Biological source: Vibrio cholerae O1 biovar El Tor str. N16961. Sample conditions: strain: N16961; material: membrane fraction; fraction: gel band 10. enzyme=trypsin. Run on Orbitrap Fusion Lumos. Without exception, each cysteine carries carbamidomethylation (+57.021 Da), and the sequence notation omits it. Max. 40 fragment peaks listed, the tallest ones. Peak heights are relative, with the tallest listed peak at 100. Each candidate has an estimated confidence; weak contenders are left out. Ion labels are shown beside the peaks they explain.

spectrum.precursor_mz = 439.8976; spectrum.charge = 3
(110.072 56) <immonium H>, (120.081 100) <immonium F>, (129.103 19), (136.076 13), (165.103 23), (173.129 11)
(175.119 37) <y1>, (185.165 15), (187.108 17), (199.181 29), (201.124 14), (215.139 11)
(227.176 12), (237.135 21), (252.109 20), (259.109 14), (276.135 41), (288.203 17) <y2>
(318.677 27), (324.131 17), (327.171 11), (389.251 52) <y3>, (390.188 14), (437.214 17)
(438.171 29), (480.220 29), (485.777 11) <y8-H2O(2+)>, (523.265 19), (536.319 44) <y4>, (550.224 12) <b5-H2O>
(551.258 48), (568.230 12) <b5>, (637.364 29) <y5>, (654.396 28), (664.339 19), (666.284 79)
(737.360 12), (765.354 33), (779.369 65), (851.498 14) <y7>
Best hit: N[Deamidated]DVHTLTFTLR
How sure: good, 95%
Competing matches: n/a
Modified residues: deamidation on N1 | Elemental formula: C58H92N16O19 | Calculated mass: 1316.6725 Da | Backbone bonds with an ion: 7 of 10 | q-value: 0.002 | Organism: Vibrio cholerae | Neutral mass: 1316.671 Da | Residues whose order the peaks leave open: N1-H4